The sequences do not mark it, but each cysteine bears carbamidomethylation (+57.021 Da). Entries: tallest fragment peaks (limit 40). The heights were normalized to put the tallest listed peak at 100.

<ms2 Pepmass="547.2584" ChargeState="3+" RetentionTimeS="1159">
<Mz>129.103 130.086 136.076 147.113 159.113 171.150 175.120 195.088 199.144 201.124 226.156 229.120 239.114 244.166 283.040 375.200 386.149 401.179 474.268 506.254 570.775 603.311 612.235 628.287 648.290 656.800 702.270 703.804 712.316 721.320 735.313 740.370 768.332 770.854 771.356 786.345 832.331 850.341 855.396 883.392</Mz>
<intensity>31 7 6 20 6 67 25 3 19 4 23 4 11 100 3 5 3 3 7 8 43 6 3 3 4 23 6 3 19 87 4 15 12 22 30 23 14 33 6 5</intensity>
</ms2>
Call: VVEGDERDHEVAER
P(correct): 0.99
Lower-ranked matches: none found
Modifications: none | Molecular formula: C66H106N22O27 | Monoisotopic mass: 1638.7598 Da | Precursor mass error: -3.9 ppm | From protein: Coagulation factor IX (f9b, A0A671VI56) | Protein's organism: Sparus aurata
Peak labels:
a(2)	171.150
y(1)	175.120
b(2)	199.144
internal VE-28	201.124
internal VE	229.120
y(3)	375.200
internal DER	401.179
y(4)	474.268
y(8)(2+)	506.254
y(9)(2+)	570.775
y(5)	603.311
y(10)(2+)	628.287
y(11)-17(2+)	648.290
y(11)(2+)	656.800
y(12)-18(2+)	712.316
y(12)(2+)	721.320
y(6)	740.370
y(13)(2+)	770.854
y(13)(2+) 13C	771.356
y(7)	855.396

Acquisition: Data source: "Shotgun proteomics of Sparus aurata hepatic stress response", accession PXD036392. The sample was sourced from Sparus aurata. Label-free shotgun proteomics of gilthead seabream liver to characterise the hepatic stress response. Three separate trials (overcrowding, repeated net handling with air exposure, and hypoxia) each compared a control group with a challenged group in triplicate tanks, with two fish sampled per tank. Recorded for this sample: material: liver; trial: overcrowding; time: 54 days. Proteins were proteolysed with trypsin. The measurements were made on Q Exactive.